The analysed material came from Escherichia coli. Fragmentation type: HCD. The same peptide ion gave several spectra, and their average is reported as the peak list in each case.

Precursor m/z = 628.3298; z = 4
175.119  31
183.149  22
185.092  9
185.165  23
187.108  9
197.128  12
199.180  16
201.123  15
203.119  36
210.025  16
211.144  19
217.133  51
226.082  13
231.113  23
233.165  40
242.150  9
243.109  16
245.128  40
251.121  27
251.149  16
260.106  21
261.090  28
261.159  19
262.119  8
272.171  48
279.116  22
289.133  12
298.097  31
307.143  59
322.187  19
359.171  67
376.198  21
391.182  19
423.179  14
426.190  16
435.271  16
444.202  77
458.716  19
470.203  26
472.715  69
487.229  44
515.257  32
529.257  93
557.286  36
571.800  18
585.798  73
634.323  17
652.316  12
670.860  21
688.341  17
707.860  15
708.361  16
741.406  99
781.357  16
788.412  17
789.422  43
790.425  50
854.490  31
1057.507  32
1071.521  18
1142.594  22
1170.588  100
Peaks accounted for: y2 at 307.143; y3 at 444.202; y4 at 557.286; y6 at 741.406; y7 at 854.490; y11 2+ at 670.860; b2 at 187.108; b5 at 515.257; b6 at 652.316; b7 at 781.357; b7 2+ at 391.182; b8 2+ at 472.715; b9 at 1057.507; b9 2+ at 529.257; b10 at 1170.588; b10 2+ at 585.798; b11 2+ at 634.323; b12 2+ at 707.860; y2-H2O at 289.133; y3-H2O at 426.190; a10 at 1142.594; internal IP-CO at 183.149; internal IP at 211.144; internal PF-CO at 217.133; internal QL at 242.150; internal NQ at 243.109; internal PF at 245.128; internal IH at 251.149; internal FN at 262.119; internal HC[Carbamidomethyl] at 298.097; internal AIH at 322.187; internal PFN at 359.171; internal LAIH at 435.271; internal PFNQ at 487.229; b12 2+ 13C at 708.361
Assignment: VSGDRHEYLIPFNQLLAIHC[Carbamidomethyl]K
Est. probability: 99%
PTMs: carbamidomethylation on C20
Formula: C113H176N32O31S
Protein match: DNA helicase IV (helD, P15038)
Location: 29-49
Protein's organism: Escherichia coli
Order not shown by the fragments: V1-S2, G3-R5, N13-Q14, L16-A17, C20-K21